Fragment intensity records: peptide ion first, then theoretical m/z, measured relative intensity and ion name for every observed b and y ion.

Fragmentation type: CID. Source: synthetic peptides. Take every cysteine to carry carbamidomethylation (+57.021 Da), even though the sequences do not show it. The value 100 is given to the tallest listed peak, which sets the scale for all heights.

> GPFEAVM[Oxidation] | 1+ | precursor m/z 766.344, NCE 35
265.122 4 y2
302.150 3 b3
336.159 6 y3
431.193 10 b4
465.201 5 y4
502.230 25 b5
601.298 100 b6
612.270 4 y5

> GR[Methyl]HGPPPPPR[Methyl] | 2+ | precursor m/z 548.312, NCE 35
189.135 14 y1
228.146 13 b2
286.187 3 y2
289.176 7 y5^2+
308.669 42 b6^2+
337.703 25 y6^2+
357.196 47 b7^2+
365.204 19 b3
366.214 13 y7^2+
383.240 8 y3
405.722 98 b8^2+
422.226 27 b4
434.743 28 y8^2+
454.248 14 b9^2+
480.293 14 y4
519.279 9 b5
519.801 15 y9^2+
577.346 15 y5
616.331 11 b6
674.398 70 y6
713.384 22 b7
731.420 100 y7
810.437 3 b8
868.479 71 y8
907.490 17 b9

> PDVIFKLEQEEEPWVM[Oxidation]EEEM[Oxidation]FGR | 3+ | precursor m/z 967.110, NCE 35
312.155 2 b3
379.209 3 y3
425.239 3 b4
526.244 4 y4
530.707 2 y8^2+
572.308 4 b5
580.242 2 y9^2+
655.287 8 y5
664.840 3 b11^2+
673.281 2 y10^2+
700.403 3 b6
721.808 100 y11^2+
729.362 16 b12^2+
777.888 6 b13^2+
784.329 9 y6
786.329 5 y12^2+
813.487 3 b7
850.850 3 y13^2+
870.928 10 b14^2+
913.372 15 y7
915.371 5 y14^2+
920.462 21 b15^2+
942.529 7 b8
993.979 6 b16^2+
1043.922 2 y16^2+
1058.501 5 b17^2+
1060.407 34 y8
1070.588 5 b9
1100.464 2 y17^2+
1123.022 6 b18^2+
1159.476 12 y9
1164.512 4 y18^2+
1187.543 5 b19^2+
1199.631 5 b10
1238.046 6 y19^2+
1261.061 8 b20^2+
1294.588 4 y20^2+
1328.673 8 b11
1334.595 9 b21^2+
1344.122 4 y21^2+
1345.555 6 y10
1363.106 4 b22^2+
1442.608 20 y11
1457.716 43 b12
1571.651 2 y12
1740.848 1 b14

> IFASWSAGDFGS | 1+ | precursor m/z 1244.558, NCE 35
482.188 3 y5
553.225 9 y6
605.308 12 b5
640.257 42 y7
692.340 9 b6
763.377 18 b7
820.399 7 b8
826.337 30 y8
913.369 24 y9
935.426 91 b9
984.406 22 y10
1082.494 100 b10
1131.474 3 y11
1139.516 69 b11

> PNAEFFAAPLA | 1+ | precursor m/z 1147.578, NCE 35
412.183 5 b4
559.251 5 b5
706.320 8 b6
736.403 2 y7
777.357 16 b7
848.394 100 b8
945.446 3 b9
1058.531 19 b10

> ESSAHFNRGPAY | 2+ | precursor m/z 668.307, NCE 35
253.118 1 y2
304.114 3 b3
339.172 1 y6^2+
350.171 3 y3
375.151 2 b4
387.164 2 b7^2+
407.193 5 y4
465.215 7 b8^2+
481.236 27 y8^2+
493.726 13 b9^2+
512.210 27 b5
516.754 14 y9^2+
542.252 17 b10^2+
560.270 12 y10^2+
563.294 30 y5
577.771 100 b11^2+
603.786 32 y11^2+
659.278 85 b6
677.337 24 y6
773.321 7 b7
824.405 56 y7
929.422 12 b8
961.464 31 y8
986.444 9 b9
1032.501 5 y9
1119.533 1 y10

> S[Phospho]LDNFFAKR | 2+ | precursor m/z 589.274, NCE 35
175.119 8 y1
261.163 4 y4^2+
281.090 11 b2
303.214 7 y2
374.251 14 y3
391.719 73 y6^2+
396.117 7 b3
449.233 85 y7^2+
502.218 8 b8^2+
505.775 100 y8^2+
510.160 11 b4
521.319 33 y4
657.228 10 b5
668.388 14 y5
782.431 72 y6
804.296 5 b6
875.333 1 b7
897.458 3 y7
1003.428 5 b8

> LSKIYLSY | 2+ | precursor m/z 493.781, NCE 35
182.081 65 y1
201.123 22 b2
269.113 84 y2
329.218 11 b3
382.197 21 y3
393.723 1 y6^2+
403.245 11 b7^2+
437.239 2 y7^2+
442.302 27 b4
545.261 20 y4
605.366 35 b5
658.345 11 y5
718.450 100 b6
786.440 50 y6
805.482 90 b7
873.472 30 y7

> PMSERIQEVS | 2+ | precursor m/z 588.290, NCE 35
205.118 2 y2
316.133 2 b3
334.161 2 y3
421.713 2 b7^2+
445.175 2 b4
462.219 2 y4
486.234 32 b8^2+
535.769 100 b9^2+
601.276 2 b5
714.360 5 b6
731.405 1 y6
842.419 11 b7
860.447 2 y7
971.461 9 b8

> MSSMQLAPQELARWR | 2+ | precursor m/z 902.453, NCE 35
361.198 35 y2
437.152 9 b4
479.764 9 y7^2+
517.299 9 y3
528.291 57 y8^2+
563.809 39 y9^2+
565.211 17 b5
588.336 13 y4
620.352 22 y10^2+
678.295 17 b6
684.381 48 y11^2+
701.421 87 y5
722.358 13 b13^2+
749.332 52 b7
793.417 48 y13^2+
815.397 17 b14^2+
830.463 30 y6
836.933 22 y14^2+
846.385 13 b8
1055.574 100 y8
1103.486 13 b10
1126.612 39 y9
1216.570 4 b11
1239.696 17 y10
1443.708 39 b13
1629.788 43 b14

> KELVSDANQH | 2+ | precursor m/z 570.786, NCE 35
258.145 24 b2
284.135 5 y2
336.141 2 y6^2+
336.682 2 b6^2+
371.229 20 b3
372.200 3 b7^2+
385.675 2 y7^2+
398.178 12 y3
429.222 5 b8^2+
442.217 11 y8^2+
469.215 59 y4
470.297 60 b4
493.251 14 b9^2+
506.738 13 y9^2+
557.329 24 b5
584.242 55 y5
671.274 100 y6
672.356 85 b6
743.393 10 b7
770.343 50 y7
857.436 16 b8
883.427 75 y8
985.495 73 b9
1012.469 85 y9

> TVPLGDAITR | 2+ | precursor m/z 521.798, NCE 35
201.123 3 b2
421.740 100 y8^2+
632.336 1 y6
842.473 14 y8